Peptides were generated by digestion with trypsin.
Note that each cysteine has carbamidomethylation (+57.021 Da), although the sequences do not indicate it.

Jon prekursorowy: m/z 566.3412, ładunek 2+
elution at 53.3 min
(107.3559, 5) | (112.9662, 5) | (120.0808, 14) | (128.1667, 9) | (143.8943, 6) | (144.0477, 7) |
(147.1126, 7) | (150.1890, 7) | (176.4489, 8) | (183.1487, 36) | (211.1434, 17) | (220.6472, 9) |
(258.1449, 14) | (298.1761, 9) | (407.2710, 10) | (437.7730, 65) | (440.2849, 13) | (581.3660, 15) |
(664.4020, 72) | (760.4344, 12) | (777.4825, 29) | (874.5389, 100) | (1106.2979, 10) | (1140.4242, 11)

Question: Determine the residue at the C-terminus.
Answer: K = lysine.

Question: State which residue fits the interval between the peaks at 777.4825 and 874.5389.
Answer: The observed gap, 97.0564, agrees with the residue mass of proline (P), 97.0528.

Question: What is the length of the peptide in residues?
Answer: 11 residues in total.

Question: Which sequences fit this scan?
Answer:
* SGLPLSGLLFK - confident

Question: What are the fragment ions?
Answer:
  120.0808 immonium F
  147.1126 y1
  183.1487 internal-LP-28
  211.1434 internal-LP
  258.1449 b3
  298.1761 internal-PLS
  437.7730 y8(2+)
  581.3660 internal-PLSGLL
  664.4020 y6
  777.4825 y7
  874.5389 y8

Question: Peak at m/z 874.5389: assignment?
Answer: m/z 874.5389, ion y8, the last 8 residues (PLSGLLFK), charge 1+.

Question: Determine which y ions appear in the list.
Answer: y1, y6, y7 and y8.